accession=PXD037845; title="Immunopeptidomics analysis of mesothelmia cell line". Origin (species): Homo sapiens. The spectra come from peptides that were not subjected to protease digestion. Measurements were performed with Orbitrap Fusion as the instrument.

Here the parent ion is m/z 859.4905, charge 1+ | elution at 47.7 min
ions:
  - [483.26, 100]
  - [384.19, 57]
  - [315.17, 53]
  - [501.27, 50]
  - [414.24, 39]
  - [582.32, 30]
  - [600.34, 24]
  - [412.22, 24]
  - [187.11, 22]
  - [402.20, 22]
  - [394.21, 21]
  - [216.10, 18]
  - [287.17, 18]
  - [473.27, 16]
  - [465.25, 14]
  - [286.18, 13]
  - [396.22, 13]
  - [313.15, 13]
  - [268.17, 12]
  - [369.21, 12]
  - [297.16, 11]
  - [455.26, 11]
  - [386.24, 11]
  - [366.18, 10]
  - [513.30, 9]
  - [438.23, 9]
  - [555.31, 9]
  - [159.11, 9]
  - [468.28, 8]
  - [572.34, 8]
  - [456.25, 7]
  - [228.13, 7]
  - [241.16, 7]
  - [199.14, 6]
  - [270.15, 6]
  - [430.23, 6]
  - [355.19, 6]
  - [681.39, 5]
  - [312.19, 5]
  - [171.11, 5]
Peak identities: 187.11 b(2) +SV, 286.18 b(3) +V, 430.23 b(5) +SG, 501.27 b(6) +A, 600.34 b(7) +V, 412.22 b(5)-H2O, 483.26 b(6)-H2O, 582.32 b(7)-H2O, 681.39 b(8)-H2O, 159.11 a(2), 473.27 a(6), 572.34 a(7), 216.10 int(SGA), 228.13 int(GAV), 315.17 int(VSGA)
Leading candidate: SVVSGAVVAA
Posterior probability: 0.98
Molecular formula: C37H66N10O13; Calculated mass: 858.4811 Da; Intensity explained: 53%; From protein: HLA class I histocompatibility antigen, alpha chain E (HLA-E, P13747); Position in protein: 317-326; Organism: Homo sapiens; Observed mass: 858.483 Da; Order not fixed by the main ion series: S1-V2, S4-G5, V8-A10